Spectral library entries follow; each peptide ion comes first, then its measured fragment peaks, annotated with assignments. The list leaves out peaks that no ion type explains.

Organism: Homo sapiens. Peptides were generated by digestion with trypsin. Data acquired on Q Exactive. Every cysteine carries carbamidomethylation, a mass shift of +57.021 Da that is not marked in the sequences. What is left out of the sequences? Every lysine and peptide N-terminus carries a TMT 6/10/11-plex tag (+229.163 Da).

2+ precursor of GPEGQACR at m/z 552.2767
112.0865=35.6 <imm R-17>
133.0427=39.7 <imm C(cam)>
158.0921=44.0 <y1-17>
175.1187=100.0 <y1>
230.1700=90.7 <whole tag>
284.1239=11.9 <internal-PEG>
287.1914=33.3 <b1>
318.1233=36.8 <y2-17>
389.1604=10.9 <y3-17>
406.1850=10.5 <y3>
485.2926=28.0 <a3>
513.2869=52.2 <b3>
570.3091=32.3 <b4>
591.2656=67.9 <y5>
670.3723=26.1 <a5>
698.3649=45.5 <b5>
741.4074=19.5 <a6>
769.4027=21.5 <b6>
817.3575=12.4 <y7>
Probability: 99%

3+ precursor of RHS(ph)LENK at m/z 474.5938
110.0710=57.5 <imm H>
112.0865=8.9 <imm R-17>
193.6386=8.9 <b1^2+>
230.1696=100.0 <whole tag>
253.6548=17.0 <b2-17^2+>
262.1685=8.0 <b2^2+>
296.6786=48.0 <b3-98^2+>
353.2205=6.2 <b4-98^2+>
376.2746=22.0 <y1>
386.2707=23.6 <b1>
417.7407=9.1 <b5-98^2+>
441.9334=82.3 <parent-98^3+>
469.7659=9.6 <y6-98^2+>
490.3173=49.0 <y2>
506.3054=12.9 <b2-17>
592.3493=5.6 <b3-98>
601.3499=15.7 <y3-18>
619.3596=33.8 <y3>
732.4400=12.1 <y4>
801.4639=15.4 <y5-98>
938.5209=4.9 <y6-98>
Probability: 99%

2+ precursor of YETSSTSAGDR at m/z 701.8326
112.0866=7.2 <imm R-17>
136.0751=4.9 <imm Y>
158.0921=16.6 <y1-17>
175.1186=55.4 <y1>
230.1697=100.0 <whole tag>
273.1192=3.2 <y2-17>
330.1397=7.4 <y3-17>
347.1671=2.4 <y3>
365.2384=10.0 <a1>
393.2326=10.1 <b1>
401.1770=2.5 <y4-17>
418.2036=3.4 <y4>
488.2074=2.4 <y5-17>
494.2810=3.8 <a2>
505.2363=3.1 <y5>
522.2766=9.6 <b2>
605.3116=3.3 <b3-18>
606.2853=2.3 <y6>
623.3204=6.7 <b3>
692.3505=2.3 <b4-18>
693.3153=2.8 <y7>
710.3537=9.5 <b4>
769.3934=2.1 <a5>
779.3768=5.7 <b5-18>
780.3484=3.3 <y8>
797.3835=6.5 <b5>
880.4241=3.4 <b6-18>
881.3907=8.8 <y9>
957.4722=2.5 <a7>
967.4531=3.6 <b7-18>
985.4608=2.2 <b7>
1010.4329=7.0 <y10>
Probability: 90%

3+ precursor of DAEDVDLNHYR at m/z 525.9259
110.0711=34.7 <imm H>
112.0865=6.2 <imm R-17>
136.0754=19.3 <imm Y>
158.0918=5.8 <y1-17>
175.1186=42.1 <y1>
201.1231=7.2 <internal-DL-28>
224.1141=2.7 <internal-NH-28>
228.1342=2.9 <internal-LN>
229.1181=3.3 <internal-DL>
230.1697=37.6 <whole tag>
238.1236=5.4 <y3^2+>
252.1087=10.9 <internal-NH>
273.1341=4.6 <internal-HY-28>
295.1454=3.0 <y4^2+>
301.1292=6.2 <internal-HY>
321.1554=6.5 <y2-17>
338.1810=17.5 <y2>
345.1963=25.3 <b1>
365.1932=3.2 <internal-LNH>
388.2383=10.7 <a2>
415.1723=3.3 <internal-NHY>
416.2330=25.0 <b2>
458.2142=5.9 <y3-17>
475.2401=16.3 <y3>
517.2815=10.0 <a3>
545.2758=28.5 <b3>
572.2545=9.0 <y4-17>
589.2827=17.3 <y4>
642.2943=4.3 <b4-18>
660.3019=100.0 <b4>
685.3402=5.5 <y5-17>
702.3664=14.1 <y5>
759.3723=4.0 <b5>
800.3681=3.1 <y6-17>
817.3923=13.3 <y6>
874.3972=26.2 <b6>
Probability: 99%

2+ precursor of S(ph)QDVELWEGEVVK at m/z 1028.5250
230.1693=100.0 <whole tag>
376.2737=84.7 <y1>
475.3436=26.0 <y2>
542.2768=25.0 <b3-98>
574.4092=15.8 <y3>
640.2524=17.7 <b3>
760.4764=31.6 <y5>
770.3857=32.4 <b5-98>
883.4702=29.4 <b6-98>
1416.7690=15.6 <y10>
Probability: 99%

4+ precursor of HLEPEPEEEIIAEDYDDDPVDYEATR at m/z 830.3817
136.0753=76.5 <imm Y>
157.1329=3.6 <internal-IA-28>
158.0919=6.2 <y1-17>
169.1331=25.4 <internal-PV-28>
173.0917=10.4 <internal-AT>
175.1185=25.1 <y1>
185.1279=6.3 <internal-IA>
197.1280=8.4 <internal-PV>
199.1071=15.5 <internal-EP-28>
201.0865=12.1 <internal-AE>
209.0913=3.8 <internal-EP-18>
227.0657=4.9 <internal-ED-18>
227.1019=41.6 <internal-EP>
230.1696=18.7 <whole tag>
231.0606=4.8 <internal-DD>
241.0809=7.6 <internal-EE-18>
243.1337=3.1 <internal-LE>
245.0760=7.2 <internal-ED>
251.1018=33.5 <internal-DY-28>
259.0917=13.5 <internal-EE>
259.1397=8.5 <y2-17>
276.1661=5.9 <y2>
279.0967=18.4 <internal-DY>
293.1121=4.1 <internal-YE>
298.1030=3.3 <internal-AED-18>
305.1811=4.5 <b3^2+>
312.1539=20.9 <internal-DPV>
316.1128=9.9 <internal-AED>
324.1544=8.6 <internal-PEP>
330.1762=6.1 <y3-17>
338.1343=4.2 <internal-EPE-18>
339.2331=8.5 <a1>
346.0869=5.8 <internal-DDD>
347.2027=22.1 <y3>
353.7071=10.6 <b4^2+>
356.1442=37.0 <internal-EPE>
364.1502=3.2 <internal-YEA>
367.2282=30.4 <b1>
370.1240=3.7 <internal-EEE-18>
388.1343=4.2 <internal-EEE>
394.1225=5.9 <internal-DYD>
408.1397=4.8 <internal-EDY>
418.2283=7.6 <b5^2+>
452.3182=3.4 <a2>
453.1958=5.6 <internal-EPEP>
466.7543=7.4 <b6^2+>
475.2182=3.8 <internal-PVDY>
475.7321=3.5 <y8^2+>
476.2457=11.2 <y4>
480.3120=28.6 <b2>
485.1864=42.9 <internal-EPEE>
509.1514=4.3 <internal-DYDD>
531.2755=17.5 <b7^2+>
581.3602=9.9 <a3>
582.2398=6.0 <y10-17^2+>
586.7925=4.4 <b8-18^2+>
595.7968=28.6 <b8^2+>
598.2711=6.4 <internal-PEEEI>
609.3540=100.0 <b3>
639.3076=58.7 <y5>
651.3148=4.4 <b9-18^2+>
660.3169=49.4 <b9^2+>
706.4102=5.3 <b4>
711.2829=9.5 <internal-PEPEEE>
716.8622=4.6 <b10^2+>
754.3342=47.0 <y6>
807.4529=20.9 <a5>
835.4482=99.4 <b5>
853.4028=18.4 <y7>
950.4542=80.1 <y8>
1061.5450=8.6 <b7>
1065.4838=7.5 <y9>
1180.5044=7.5 <y10>
1190.5841=7.1 <b8>
1291.6339=4.4 <a9>
1295.5344=5.7 <y11>
1319.6271=20.2 <b9>
1432.7117=3.3 <b10>
Probability: 99%